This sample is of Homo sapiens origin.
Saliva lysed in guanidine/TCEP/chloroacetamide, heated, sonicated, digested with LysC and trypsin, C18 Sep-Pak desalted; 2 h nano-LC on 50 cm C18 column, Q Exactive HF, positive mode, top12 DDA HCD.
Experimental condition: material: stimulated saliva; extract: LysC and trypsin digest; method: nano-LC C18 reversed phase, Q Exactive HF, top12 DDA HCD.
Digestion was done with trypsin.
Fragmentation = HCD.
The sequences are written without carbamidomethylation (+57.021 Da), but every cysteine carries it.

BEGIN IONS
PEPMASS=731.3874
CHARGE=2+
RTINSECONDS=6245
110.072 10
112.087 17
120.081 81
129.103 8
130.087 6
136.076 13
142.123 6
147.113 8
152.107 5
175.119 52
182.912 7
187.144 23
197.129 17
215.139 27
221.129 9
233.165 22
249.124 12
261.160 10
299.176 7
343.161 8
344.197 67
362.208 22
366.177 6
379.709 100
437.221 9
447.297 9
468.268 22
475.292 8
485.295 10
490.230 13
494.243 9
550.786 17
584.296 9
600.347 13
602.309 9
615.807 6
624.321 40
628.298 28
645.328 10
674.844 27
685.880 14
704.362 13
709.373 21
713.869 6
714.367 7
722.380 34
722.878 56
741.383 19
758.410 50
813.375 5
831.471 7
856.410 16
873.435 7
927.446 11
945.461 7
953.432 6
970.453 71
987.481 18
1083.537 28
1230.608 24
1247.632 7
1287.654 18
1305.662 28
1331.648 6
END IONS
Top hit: LTFINDLCGPRR, 0.99
Mods: only the fixed ones
Molecular formula: C63H104N20O18S
Precursor mass error: +3.0 ppm
Cleavages seen: 9 of 11
Source protein: Extracellular matrix protein 1 (ECM1, Q16610)
Location: 466-477
Precursor neutral mass: 1460.760 Da
Identified fragments: 379.709 = y6++, 120.081 = immonium F, 970.453 = y8-NH3, 344.197 = b3-H2O, 722.878 = prec-NH3++, 175.119 = y1, 758.410 = y6, 624.321 = y10++, 722.380 = prec-H2O++, 628.298 = y5-NH3, 1083.537 = y9-NH3, 215.139 = b2, 674.844 = y11++, 1230.608 = y10-NH3, 187.144 = a2, 362.208 = b3, 233.165 = int FI-CO, 468.268 = y4-NH3, 741.383 = y6-NH3, 987.481 = y8, 1287.654 = b11, 197.129 = b2-H2O, 112.087 = immonium R-NH3, 550.786 = y9++, 856.410 = y7-NH3, 704.362 = b6, 490.230 = int FIND, 249.124 = int TF, 645.328 = y5, 261.160 = int FI, 485.295 = y4, 437.221 = y7++, 447.297 = a4, 221.129 = int TF-CO, 494.243 = y8++, 475.292 = b4, 343.161 = int IND, 873.435 = y7, 1247.632 = y10, 615.807 = y10-NH3++, 1331.648 = y11-NH3